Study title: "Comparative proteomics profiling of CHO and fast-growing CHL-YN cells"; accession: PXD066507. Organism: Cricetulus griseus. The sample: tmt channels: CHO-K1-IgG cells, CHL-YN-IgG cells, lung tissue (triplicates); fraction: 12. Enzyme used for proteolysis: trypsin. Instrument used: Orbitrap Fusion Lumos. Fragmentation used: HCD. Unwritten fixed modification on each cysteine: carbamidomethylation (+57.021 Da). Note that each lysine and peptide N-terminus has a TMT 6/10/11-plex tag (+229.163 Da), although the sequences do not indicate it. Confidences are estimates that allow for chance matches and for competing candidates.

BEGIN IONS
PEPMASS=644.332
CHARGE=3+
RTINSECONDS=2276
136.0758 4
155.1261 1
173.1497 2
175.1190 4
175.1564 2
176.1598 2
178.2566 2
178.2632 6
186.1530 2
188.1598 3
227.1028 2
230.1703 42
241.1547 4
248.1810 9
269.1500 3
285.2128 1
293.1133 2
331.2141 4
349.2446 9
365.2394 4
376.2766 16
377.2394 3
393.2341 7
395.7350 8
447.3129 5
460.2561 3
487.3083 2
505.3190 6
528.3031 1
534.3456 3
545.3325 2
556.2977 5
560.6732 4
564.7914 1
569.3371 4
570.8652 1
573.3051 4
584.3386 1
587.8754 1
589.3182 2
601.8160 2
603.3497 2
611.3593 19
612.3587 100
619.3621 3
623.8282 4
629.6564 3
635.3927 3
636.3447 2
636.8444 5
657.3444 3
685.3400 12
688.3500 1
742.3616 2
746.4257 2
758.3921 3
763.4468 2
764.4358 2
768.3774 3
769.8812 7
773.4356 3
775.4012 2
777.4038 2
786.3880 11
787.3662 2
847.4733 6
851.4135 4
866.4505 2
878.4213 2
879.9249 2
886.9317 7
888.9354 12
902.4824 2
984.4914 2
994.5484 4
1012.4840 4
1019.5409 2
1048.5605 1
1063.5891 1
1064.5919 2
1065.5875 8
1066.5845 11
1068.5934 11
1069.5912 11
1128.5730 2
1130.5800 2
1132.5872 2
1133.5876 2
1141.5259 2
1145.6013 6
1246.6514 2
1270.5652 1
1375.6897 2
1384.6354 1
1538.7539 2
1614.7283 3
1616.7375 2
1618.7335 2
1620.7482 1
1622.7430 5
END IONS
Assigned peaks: 376.2766 y1; 505.3190 y2; 331.2141 y3^2+; 395.7350 y4^2+; 460.2561 y5^2+; 1145.6013 y7; 573.3051 y7^2+; 1246.6514 y8; 623.8282 y8^2+; 1375.6897 y9; 688.3500 y9^2+; 1538.7539 y10; 769.8812 y10^2+; 393.2341 b1; 556.2977 b2; 685.3400 b3; 786.3880 b4; 1012.4840 b6; 1141.5259 b7; 1270.5652 b8; 487.3083 y2-H2O; 773.4356 y4-NH3; 902.4824 y5-NH3; 1128.5730 y7-NH3; 564.7914 y7-NH3^2+; 768.3774 b4-H2O; 365.2394 a1; 528.3031 a2; 657.3444 a3; 758.3921 a4; 984.4914 a6; 136.0758 imm(Y); 230.1703 tag ion
Call: YYETPEEEREK
Confidence in the match: confident
Modified residues: only the fixed ones; Monoisotopic mass: 1929.9726 Da; Intensity explained: 34%; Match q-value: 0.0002; Precursor neutral mass: 1929.974 Da; Order not fixed by the main ion series: P5-E6